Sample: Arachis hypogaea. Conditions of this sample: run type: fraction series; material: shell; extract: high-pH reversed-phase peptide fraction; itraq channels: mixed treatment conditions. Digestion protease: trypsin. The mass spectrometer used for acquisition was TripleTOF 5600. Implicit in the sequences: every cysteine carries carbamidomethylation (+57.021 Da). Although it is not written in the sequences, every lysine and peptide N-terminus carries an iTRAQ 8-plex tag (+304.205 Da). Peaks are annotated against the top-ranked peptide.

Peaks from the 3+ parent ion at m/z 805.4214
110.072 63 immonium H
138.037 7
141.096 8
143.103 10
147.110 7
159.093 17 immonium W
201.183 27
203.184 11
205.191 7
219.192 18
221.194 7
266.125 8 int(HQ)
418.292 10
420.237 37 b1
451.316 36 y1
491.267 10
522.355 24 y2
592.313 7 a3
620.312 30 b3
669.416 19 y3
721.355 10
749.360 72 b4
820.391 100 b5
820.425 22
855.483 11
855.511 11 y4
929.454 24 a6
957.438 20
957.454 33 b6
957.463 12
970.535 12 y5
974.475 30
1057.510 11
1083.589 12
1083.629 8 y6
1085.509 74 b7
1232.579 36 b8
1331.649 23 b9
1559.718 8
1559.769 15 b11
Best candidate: DAEEAHQFVLDWFAK [secure]
Molecular formula: C98[13C]14H164N26[15N]2O31
Error: -4.3 ppm
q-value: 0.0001
Precursor neutral mass: 2413.242 Da
Order not fixed by the main ion series: A2-E3